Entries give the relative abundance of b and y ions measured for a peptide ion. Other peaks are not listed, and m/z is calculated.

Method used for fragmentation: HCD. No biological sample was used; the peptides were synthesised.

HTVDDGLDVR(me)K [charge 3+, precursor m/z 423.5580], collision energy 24
147.113 2 y1
208.653 41 y3(2+)
239.114 20 b2
266.166 21 y4(2+)
284.622 2 b5(2+)
313.132 5 b6(2+)
317.230 7 y2
322.708 12 y5(2+)
338.182 5 b3
351.219 94 y6(2+)
369.674 1 b7(2+)
408.732 41 y7(2+)
416.298 31 y3
453.209 20 b4
466.246 13 y8(2+)
515.780 40 y9(2+)
531.325 100 y4
561.781 6 b10(2+)
566.304 74 y10(2+)
568.236 36 b5
625.258 74 b6
644.409 7 y5
701.430 9 y6
738.342 7 b7
816.457 4 y7
853.369 12 b8
931.484 11 y8

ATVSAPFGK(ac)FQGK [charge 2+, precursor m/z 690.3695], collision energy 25
173.092 4 b2
204.134 4 y2
272.160 2 b3
332.193 2 y3
359.193 5 b4
430.230 7 b5
475.758 22 y8(2+)
479.261 4 y4
511.277 6 y9(2+)
554.793 2 y10(2+)
604.327 6 y11(2+)
649.367 1 y5
706.388 5 y6
853.457 3 y7
950.509 100 y8
1021.547 12 y9
1108.579 20 y10
1207.647 3 y11

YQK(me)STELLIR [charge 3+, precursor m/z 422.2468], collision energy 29
175.119 34 y1
201.147 6 y3(2+)
257.689 4 y4(2+)
288.203 59 y2
292.129 8 b2
311.663 2 b5(2+)
376.185 10 b6(2+)
401.287 100 y3
434.240 1 b3
487.306 40 y8(2+)
514.371 76 y4
521.272 9 b4
551.335 38 y9(2+)
622.320 14 b5
643.414 20 y5
751.362 44 b6
831.493 21 y7
864.446 9 b7